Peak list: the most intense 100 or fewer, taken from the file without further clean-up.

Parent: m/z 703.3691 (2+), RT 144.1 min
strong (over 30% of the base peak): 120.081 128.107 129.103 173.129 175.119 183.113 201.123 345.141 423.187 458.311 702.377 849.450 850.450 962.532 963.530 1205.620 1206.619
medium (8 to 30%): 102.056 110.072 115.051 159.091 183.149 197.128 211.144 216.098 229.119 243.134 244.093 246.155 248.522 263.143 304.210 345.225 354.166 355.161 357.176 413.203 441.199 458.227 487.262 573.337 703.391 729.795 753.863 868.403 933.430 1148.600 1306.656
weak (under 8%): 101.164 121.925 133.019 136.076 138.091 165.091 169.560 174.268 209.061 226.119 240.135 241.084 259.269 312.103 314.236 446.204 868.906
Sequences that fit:
1. VTGGELFEDIVAR, 99%
Formula: C62H100N16O21
Mass error: -0.9 ppm
Share of listed intensity explained: 62%
Cleavages seen: 10 of 12
Precursor neutral mass: 1404.724 Da
Termini: one end was not made by the enzyme
Stretches of unproven order: G4-E5, F7-E8
Matched peaks: 175.119 y1, 246.155 y2, 345.225 y3, 458.311 y4, 573.337 y5, 849.450 y7, 962.532 y8, 1148.600 y10, 1205.620 y11, 1306.656 y12, 201.123 b2, 183.113 b2-H2O, 240.135 b3-H2O, 173.129 a2, 115.051 int(GG), 216.098 int(TGG), 229.119 int(DI), 243.134 int(EL), 244.093 int(GGE), 345.141 int(TGGE), 357.176 int(GGEL), 102.056 immonium E, 120.081 immonium F, 850.450 y7 isotope, 963.530 y8 isotope, 1206.619 y11 isotope

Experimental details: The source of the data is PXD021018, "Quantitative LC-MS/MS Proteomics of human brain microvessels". The specimen is from Homo sapiens. Sample conditions: material: brain microvessels; extract: tryptic peptides (FASP). The sample was digested using trypsin. The peptide ions were fragmented by HCD; the mass spectrometer was Q Exactive HF.